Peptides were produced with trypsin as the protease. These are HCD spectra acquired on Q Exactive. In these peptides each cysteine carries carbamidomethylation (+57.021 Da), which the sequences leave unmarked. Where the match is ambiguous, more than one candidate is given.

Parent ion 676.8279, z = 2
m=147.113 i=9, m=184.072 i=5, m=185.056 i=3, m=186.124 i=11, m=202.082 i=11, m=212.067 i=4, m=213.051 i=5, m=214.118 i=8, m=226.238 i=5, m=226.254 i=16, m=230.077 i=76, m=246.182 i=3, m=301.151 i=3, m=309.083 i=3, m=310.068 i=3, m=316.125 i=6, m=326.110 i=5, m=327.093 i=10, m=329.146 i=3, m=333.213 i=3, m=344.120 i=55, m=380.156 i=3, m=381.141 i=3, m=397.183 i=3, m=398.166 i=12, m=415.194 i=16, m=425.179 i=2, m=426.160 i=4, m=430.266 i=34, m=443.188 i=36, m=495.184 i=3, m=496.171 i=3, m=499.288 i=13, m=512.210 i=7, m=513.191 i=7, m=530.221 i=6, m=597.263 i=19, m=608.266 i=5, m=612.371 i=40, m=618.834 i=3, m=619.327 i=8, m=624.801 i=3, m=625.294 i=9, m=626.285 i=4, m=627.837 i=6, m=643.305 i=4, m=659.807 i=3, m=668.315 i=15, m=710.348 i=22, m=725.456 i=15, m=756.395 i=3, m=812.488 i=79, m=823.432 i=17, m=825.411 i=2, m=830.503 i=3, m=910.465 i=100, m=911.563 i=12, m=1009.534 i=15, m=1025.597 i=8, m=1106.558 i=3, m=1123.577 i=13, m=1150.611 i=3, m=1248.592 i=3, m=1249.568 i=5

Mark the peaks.
147.113 y_1 +K; 246.182 y_2 +V; 333.213 y_3 +S; 430.266 y_4 +P; 597.263 y_5 +S[+79.9663]; 710.348 y_6 +L; 823.432 y_7 +I; 910.465 y_8 +S; 1009.534 y_9 +V; 1123.577 y_10 +N; 230.077 b_2 +ND; 344.120 b_3 +N; 443.188 b_4 +V; 530.221 b_5 +S; 643.305 b_6 +I; 756.395 b_7 +L; 499.288 y_5-H3PO4; 612.371 y_6-H3PO4; 725.456 y_7-H3PO4; 812.488 y_8-H3PO4; 911.563 y_9-H3PO4; 1025.597 y_10-H3PO4; 1106.558 y_10-NH3; 212.067 b_2-H2O; 213.051 b_2-NH3; 326.110 b_3-H2O; 327.093 b_3-NH3; 425.179 b_4-H2O; 426.160 b_4-NH3; 512.210 b_5-H2O; 513.191 b_5-NH3; 625.294 b_6-H2O; 825.411 b_8-H3PO4; 202.082 a_2; 316.125 a_3; 415.194 a_4; 627.837 p-H3PO4²⁺; 668.315 p-NH3²⁺; 186.124 internal-NV-CO; 214.118 internal-NV; 301.151 internal-NVS; 329.146 internal-DNV

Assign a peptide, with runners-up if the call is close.
NDNVSILS[+79.9663]PSVK
Confidence: 99%

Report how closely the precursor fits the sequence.
m/z calculated: 676.8265. Resulting error: +2.1 ppm.